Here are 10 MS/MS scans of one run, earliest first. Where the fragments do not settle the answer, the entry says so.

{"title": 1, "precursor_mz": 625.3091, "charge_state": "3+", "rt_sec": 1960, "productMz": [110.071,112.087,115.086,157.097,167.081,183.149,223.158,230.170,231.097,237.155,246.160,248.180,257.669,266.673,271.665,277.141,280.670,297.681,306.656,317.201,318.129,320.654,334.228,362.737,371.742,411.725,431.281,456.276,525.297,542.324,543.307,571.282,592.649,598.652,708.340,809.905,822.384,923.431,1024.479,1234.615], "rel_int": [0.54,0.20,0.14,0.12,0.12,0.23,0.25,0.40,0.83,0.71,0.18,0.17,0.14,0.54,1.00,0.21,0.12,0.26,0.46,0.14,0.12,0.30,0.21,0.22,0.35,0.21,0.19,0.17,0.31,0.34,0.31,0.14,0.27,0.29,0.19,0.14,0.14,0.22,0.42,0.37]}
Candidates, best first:
1. (tmt)-SRS(ph)PITTNHRPSPD 0.99
Modified residues: a TMT 6/10/11-plex tag on the N-terminus and phosphorylation on S3
Formula: C72[13C]4H126N24[15N]O28P
Organism: Homo sapiens
Fragment annotation: 271.665 (b3-98^2) | 231.097 (y2) | 237.155 (b2^2) | 110.071 (imm H) | 1024.479 (y9) | 230.170 (whole tag) | 1234.615 (y11) | 542.324 (b3-98) | 320.654 (b3^2) | 592.649 (precursor-98^3) | 923.431 (y8) | 277.141 (y5-18^2) | 112.087 (imm R-17) | 708.340 (y6) | 456.276 (b2-17) | 571.282 (y5) | 822.384 (y7) | 317.201 (b1) | 318.129 (y3)

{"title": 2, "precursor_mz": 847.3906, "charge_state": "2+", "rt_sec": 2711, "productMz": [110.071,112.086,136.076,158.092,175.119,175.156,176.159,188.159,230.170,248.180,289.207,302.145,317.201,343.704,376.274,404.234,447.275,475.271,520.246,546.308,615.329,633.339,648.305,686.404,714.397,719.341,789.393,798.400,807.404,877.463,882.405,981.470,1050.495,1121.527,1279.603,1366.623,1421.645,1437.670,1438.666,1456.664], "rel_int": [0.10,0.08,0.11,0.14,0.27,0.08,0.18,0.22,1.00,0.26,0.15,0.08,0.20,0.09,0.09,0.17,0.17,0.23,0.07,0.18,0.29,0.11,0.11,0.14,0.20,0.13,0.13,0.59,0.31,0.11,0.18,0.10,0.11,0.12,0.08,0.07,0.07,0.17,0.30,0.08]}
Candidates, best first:
1. (tmt)-SSAAS(ph)VYAGAGGSGSR 0.99
Modified residues: a TMT 6/10/11-plex tag on the N-terminus and phosphorylation on S5
Formula: C63[13C]4H110N20[15N]O28P
Organism: Homo sapiens
Fragment annotation: 230.170 (whole tag) | 798.400 (precursor-98^2) | 615.329 (b5-98) | 175.119 (y1) | 475.271 (b3) | 317.201 (b1) | 714.397 (b6-98) | 882.405 (y10) | 546.308 (b4) | 404.234 (b2) | 447.275 (a3) | 289.207 (a1) | 158.092 (y1-17) | 719.341 (y9) | 1121.527 (y13-98) | 136.076 (imm Y) | 1050.495 (y12-98) | 877.463 (b7-98) | 648.305 (y8) | 981.470 (y11) | 1279.603 (y15-98) | 302.145 (y3-17) | 112.086 (imm R-17) | 520.246 (y6)

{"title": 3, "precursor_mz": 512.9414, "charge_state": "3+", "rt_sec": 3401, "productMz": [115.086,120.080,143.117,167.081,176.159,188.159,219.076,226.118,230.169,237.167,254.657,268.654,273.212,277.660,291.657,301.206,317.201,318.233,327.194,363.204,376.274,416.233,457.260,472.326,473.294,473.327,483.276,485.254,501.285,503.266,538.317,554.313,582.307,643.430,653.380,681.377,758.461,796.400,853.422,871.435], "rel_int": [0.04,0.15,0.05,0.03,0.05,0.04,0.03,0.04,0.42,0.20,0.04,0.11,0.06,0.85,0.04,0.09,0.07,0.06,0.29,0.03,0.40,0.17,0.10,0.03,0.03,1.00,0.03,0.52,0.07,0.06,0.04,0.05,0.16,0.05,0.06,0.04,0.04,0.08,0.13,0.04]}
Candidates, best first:
1. (tmt)-ADS(ph)PVNGLPK(tmt) isolated at M+1 0.90
Modified residues: a TMT 6/10/11-plex tag on the N-terminus, phosphorylation on S3 and a TMT 6/10/11-plex tag on K10
Formula: C59[13C]8H113N14[15N]2O22P
Fragment annotation: 473.327 (y2) | 485.254 (b3-98) | 230.169 (whole tag) | 376.274 (y1) | 237.167 (y2^2) | 416.233 (b2) | 582.307 (b4-98) | 301.206 (b1) | 273.212 (a1) | 643.430 (y4) | 681.377 (b5-98)

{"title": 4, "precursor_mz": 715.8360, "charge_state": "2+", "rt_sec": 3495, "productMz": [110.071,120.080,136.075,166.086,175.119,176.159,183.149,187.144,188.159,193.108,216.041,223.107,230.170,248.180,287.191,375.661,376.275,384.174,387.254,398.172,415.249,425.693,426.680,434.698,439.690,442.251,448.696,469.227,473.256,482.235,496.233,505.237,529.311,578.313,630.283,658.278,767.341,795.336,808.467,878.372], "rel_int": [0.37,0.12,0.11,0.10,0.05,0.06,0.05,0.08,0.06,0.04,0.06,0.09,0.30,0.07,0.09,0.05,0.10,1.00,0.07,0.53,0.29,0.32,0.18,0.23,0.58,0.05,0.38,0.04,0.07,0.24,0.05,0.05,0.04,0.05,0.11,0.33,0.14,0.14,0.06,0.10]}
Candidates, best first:
1. (tmt)-GQY(ph)HTLQAGF 0.99
Modified residues: a TMT 6/10/11-plex tag on the N-terminus and phosphorylation on Y3
Formula: C59[13C]4H93N15[15N]O20P
Organism: Homo sapiens
Fragment annotation: 439.690 (b5-18^2) | 448.696 (b5^2) | 110.071 (imm H) | 658.278 (b3) | 230.170 (whole tag) | 415.249 (b2) | 767.341 (a4) | 795.336 (b4) | 120.080 (imm F) | 630.283 (a3) | 136.075 (imm Y) | 166.086 (y1) | 878.372 (b5-18) | 223.107 (y2) | 287.191 (b1) | 387.254 (a2) | 216.041 (imm Y(ph)) | 505.237 (b6^2) | 496.233 (b6-18^2)

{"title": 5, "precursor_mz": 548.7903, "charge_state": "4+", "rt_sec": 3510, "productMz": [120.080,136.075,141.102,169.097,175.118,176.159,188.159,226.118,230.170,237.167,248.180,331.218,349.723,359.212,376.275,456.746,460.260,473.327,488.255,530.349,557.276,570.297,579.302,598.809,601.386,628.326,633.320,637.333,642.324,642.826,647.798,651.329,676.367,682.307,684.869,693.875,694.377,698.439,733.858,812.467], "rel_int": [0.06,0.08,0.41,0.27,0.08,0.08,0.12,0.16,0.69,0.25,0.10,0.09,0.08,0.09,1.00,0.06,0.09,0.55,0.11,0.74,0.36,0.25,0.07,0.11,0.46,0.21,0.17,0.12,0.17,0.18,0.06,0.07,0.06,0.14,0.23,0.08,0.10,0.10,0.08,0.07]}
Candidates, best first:
1. (tmt)-EESPTRIN(deam)GS(ph)IPAGPK(tmt) 0.80
2. (tmt)-EES(ph)PTRINGSIPAGPK(tmt) isolated at M+1 0.10
Organism: Homo sapiens
Fragment annotation for the first candidate: 376.275 (y1) | 530.349 (y3) | 230.170 (whole tag) | 473.327 (y2) | 601.386 (y4) | 141.102 (int. PA-28) | 557.276 (b3-18) | 169.097 (int. PA) | 570.297 (b8-18^2) | 237.167 (y2^2) | 642.826 (b10-98^2 M+1) | 642.324 (b10-98^2) | 226.118 (int. PAG) | 682.307 (b10-18^2) | 598.809 (b9-18^2) | 488.255 (b2) | 698.439 (y5) | 331.218 (a1) | 359.212 (b1) | 460.260 (a2) | 349.723 (y5^2) | 579.302 (b8^2)

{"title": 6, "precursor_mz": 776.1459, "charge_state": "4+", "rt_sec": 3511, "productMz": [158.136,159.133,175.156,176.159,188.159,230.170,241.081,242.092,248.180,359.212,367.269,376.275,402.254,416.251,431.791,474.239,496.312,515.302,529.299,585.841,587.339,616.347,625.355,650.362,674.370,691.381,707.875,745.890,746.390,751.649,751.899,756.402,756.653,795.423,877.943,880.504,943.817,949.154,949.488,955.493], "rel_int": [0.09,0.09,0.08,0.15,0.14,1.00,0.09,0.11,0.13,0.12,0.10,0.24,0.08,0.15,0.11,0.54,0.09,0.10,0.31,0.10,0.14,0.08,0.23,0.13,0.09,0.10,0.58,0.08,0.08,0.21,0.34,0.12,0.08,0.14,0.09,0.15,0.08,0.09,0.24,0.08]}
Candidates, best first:
1. (tmt)-EDK(tmt)PEIEDVGS(ph)DEEEEK(tmt)K(tmt) 0.99
Modified residues: a TMT 6/10/11-plex tag on the N-terminus, a TMT 6/10/11-plex tag on K3, phosphorylation on S11, a TMT 6/10/11-plex tag on K17 and a TMT 6/10/11-plex tag on K18
Formula: C118[13C]16H218N25[15N]4O51P
Organism: Homo sapiens
Fragment annotation: 230.170 (whole tag) | 707.875 (b8^2) | 474.239 (b2) | 751.899 (precursor-98^4 M+1) | 529.299 (b5^2) | 376.275 (y1) | 625.355 (y6^2) | 751.649 (precursor-98^4) | 416.251 (b3^2) | 795.423 (y10-98^2) | 650.362 (b7^2) | 359.212 (b1) | 431.791 (y3^2) | 367.269 (y2^2) | 585.841 (b6^2) | 496.312 (y4^2) | 877.943 (b12-98^2) | 616.347 (y6-18^2) | 746.390 (y9-98^2 M+1) | 745.890 (y9-98^2)

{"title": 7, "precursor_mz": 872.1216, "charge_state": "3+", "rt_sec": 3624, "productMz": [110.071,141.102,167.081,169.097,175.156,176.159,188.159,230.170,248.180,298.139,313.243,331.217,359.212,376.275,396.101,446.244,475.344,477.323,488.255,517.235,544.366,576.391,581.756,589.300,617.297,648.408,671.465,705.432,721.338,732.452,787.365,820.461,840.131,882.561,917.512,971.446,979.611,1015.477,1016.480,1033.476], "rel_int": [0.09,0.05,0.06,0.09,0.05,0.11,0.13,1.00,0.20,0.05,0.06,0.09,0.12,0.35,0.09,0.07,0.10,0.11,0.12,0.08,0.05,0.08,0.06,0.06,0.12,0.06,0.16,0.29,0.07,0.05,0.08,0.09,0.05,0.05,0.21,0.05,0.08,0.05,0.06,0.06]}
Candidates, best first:
1. (tmt)-EEET(ph)SIDVAGK(tmt)PNEVTK(tmt) isolated at M+1 0.40
2. (tmt)-EEETS(ph)IDVAGK(tmt)PNEVTK(tmt) isolated at M+1 0.40
3. none of these 0.20
Fragment annotation for the first candidate: 230.170 (whole tag) | 376.275 (y1) | 705.432 (y4) | 359.212 (b1) | 488.255 (b2) | 617.297 (b3) | 477.323 (y2) | 331.217 (a1) | 787.365 (b5-98) | 576.391 (y3) | 589.300 (a3) | 1016.480 (b7-98 M+1) | 1015.477 (b7-98)

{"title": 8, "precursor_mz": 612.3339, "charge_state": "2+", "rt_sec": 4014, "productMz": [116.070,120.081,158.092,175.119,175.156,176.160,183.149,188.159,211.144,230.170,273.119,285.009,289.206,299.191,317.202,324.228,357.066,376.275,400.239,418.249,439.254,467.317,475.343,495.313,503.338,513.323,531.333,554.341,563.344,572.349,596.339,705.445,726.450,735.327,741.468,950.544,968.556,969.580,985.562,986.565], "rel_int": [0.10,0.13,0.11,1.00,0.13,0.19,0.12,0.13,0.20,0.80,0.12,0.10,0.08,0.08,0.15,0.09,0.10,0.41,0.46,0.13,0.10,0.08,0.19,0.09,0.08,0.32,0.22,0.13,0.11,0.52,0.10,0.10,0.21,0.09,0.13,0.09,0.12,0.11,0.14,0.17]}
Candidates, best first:
1. (tmt)-ST(ph)LPLIDR 0.75
2. (tmt)-S(ph)TLPLIDR 0.10
3. none of these 0.15
Organism: Homo sapiens
Fragment annotation for the first candidate: 175.119 (y1) | 230.170 (whole tag) | 400.239 (b2-98) | 513.323 (b3-98) | 726.450 (y6) | 317.202 (b1) | 273.119 (y2-17) | 158.092 (y1-17) | 563.344 (precursor-98^2) | 439.254 (int. PLID) | 596.339 (y5-17) | 324.228 (int. LPL) | 289.206 (a1)

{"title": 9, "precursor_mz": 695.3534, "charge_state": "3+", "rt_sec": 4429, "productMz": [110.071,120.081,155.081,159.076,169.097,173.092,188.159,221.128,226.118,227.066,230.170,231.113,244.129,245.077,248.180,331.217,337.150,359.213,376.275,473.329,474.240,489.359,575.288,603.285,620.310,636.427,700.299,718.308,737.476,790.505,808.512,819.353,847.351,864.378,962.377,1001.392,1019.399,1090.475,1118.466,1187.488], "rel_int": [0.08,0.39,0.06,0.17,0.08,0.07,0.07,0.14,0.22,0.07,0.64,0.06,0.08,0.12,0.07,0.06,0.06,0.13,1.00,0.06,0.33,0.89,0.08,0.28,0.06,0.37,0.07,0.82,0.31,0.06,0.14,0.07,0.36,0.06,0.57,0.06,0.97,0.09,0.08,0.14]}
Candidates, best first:
1. (tmt)-EDEDEDGVSAATFLK(tmt) 0.99
Modified residues: a TMT 6/10/11-plex tag on the N-terminus and a TMT 6/10/11-plex tag on K15
Formula: C84[13C]8H144N18[15N]2O34
Fragment annotation: 376.275 (y1) | 1019.399 (b7) | 489.359 (y2) | 718.308 (b4) | 230.170 (whole tag) | 962.377 (b6) | 120.081 (imm F) | 636.427 (y3) | 847.351 (b5) | 474.240 (b2) | 737.476 (y4) | 603.285 (b3) | 226.118 (int. GVS-18) | 159.076 (int. SA) | 1187.488 (b9-18) | 808.512 (y5) | 359.213 (b1) | 245.077 (int. DE) | 1090.475 (a8) | 1118.466 (b8) | 575.288 (a3) | 244.129 (int. GVS) | 819.353 (a5) | 173.092 (int. AT) | 227.066 (int. DE-18) | 700.299 (b4-18) | 790.505 (y5-18) | 1001.392 (b7-18) | 331.217 (a1) | 155.081 (int. AT-18)

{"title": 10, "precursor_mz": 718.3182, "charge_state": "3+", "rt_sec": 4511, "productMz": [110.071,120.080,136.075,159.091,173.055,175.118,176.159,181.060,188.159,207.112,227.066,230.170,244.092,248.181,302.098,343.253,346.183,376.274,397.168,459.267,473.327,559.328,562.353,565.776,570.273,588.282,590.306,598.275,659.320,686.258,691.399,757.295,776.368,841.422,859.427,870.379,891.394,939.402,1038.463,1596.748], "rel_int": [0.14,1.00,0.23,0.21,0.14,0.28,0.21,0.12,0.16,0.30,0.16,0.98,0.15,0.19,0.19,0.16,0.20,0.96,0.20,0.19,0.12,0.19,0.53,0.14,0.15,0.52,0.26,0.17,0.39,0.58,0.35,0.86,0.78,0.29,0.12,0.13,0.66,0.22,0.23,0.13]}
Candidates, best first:
1. (tmt)-S(ph)SSDALSASFN(deam)GEMLGNR 0.90
Modified residues: a TMT 6/10/11-plex tag on the N-terminus, phosphorylation on S1 and deamidation on N11
Formula: C82[13C]4H139N23[15N]O36PS
Organism: Homo sapiens
Fragment annotation: 120.080 (imm F) | 230.170 (whole tag) | 757.295 (b5) | 776.368 (y7) | 891.394 (y8) | 686.258 (b4) | 588.282 (b4-98) | 659.320 (b5-98) | 175.118 (y1) | 590.306 (y5) | 1038.463 (y9) | 939.402 (b7-18) | 346.183 (y3) | 397.168 (b1) | 302.098 (int. N(deam)GE) | 459.267 (y4) | 173.055 (int. N(deam)G) | 870.379 (b6) | 859.427 (b7-98)

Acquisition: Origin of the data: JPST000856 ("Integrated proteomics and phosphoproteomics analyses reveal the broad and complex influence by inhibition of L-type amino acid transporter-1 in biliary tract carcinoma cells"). The sample analysed here came from Homo sapiens. Protein digestion was performed with trypsin. The instrument was Q Exactive.